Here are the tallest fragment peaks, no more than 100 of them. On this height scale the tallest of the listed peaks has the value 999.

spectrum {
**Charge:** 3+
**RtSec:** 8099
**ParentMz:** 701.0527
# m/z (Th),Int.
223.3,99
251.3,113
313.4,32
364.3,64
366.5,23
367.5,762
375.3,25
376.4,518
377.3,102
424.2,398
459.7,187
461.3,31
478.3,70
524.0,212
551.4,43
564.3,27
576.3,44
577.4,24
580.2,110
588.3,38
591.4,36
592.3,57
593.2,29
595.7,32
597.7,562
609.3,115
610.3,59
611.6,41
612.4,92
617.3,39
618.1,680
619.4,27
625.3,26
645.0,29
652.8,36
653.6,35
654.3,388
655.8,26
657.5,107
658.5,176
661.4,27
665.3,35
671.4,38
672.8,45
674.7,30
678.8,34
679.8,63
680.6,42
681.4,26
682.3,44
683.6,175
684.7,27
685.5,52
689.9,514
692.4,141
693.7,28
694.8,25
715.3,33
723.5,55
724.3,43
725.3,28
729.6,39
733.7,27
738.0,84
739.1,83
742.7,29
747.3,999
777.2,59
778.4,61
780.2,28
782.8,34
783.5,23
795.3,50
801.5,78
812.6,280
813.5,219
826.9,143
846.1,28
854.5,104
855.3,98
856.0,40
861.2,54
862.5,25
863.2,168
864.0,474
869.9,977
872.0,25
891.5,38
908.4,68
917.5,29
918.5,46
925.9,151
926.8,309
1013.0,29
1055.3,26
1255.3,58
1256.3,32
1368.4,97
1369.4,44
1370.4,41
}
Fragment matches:
y1	376.4
y2	733.7
y2²⁺	367.5
y3²⁺	424.2
y4²⁺	459.7
y5²⁺	524.0
y6²⁺	597.7
y7²⁺	654.3
y8²⁺	689.9
y9²⁺	747.3
y10²⁺	812.6
y11²⁺	869.9
y11³⁺	580.2
y12³⁺	618.1
b2	251.3
b3	364.3
b4	478.3
b5	609.3
b7	795.3
y9-H2O²⁺	738.0
b4-NH3	461.3
b5-H2O	591.4
b13-H2O²⁺	854.5
a2	223.3
y1 iso1	377.3
b5 iso1	610.3
Proposed sequence: SYLNMDAIM[Oxidation]EAIK[TMT6plex]K[TMT6plex], 99%
Mods: oxidation on M9, a TMT 6/10/11-plex tag on K13 and a TMT 6/10/11-plex tag on K14; Formula: C87[13C]8H159N19[15N]2O27S2; Precursor error: -0.1 ppm; Cleavages seen: 12 of 13; From protein: Propionyl-CoA carboxylase alpha chain, mitochondrial (Pcca, Q91ZA3); Species: Mus musculus; Neutral mass: 2100.136 Da; Residues whose order the peaks leave open: S1-Y2

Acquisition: The sample originates from Mus musculus. Digest: trypsin. For these measurements the instrument was Orbitrap Fusion and fragmentation was done by CID. Fragment tolerance: 0.5 m/z.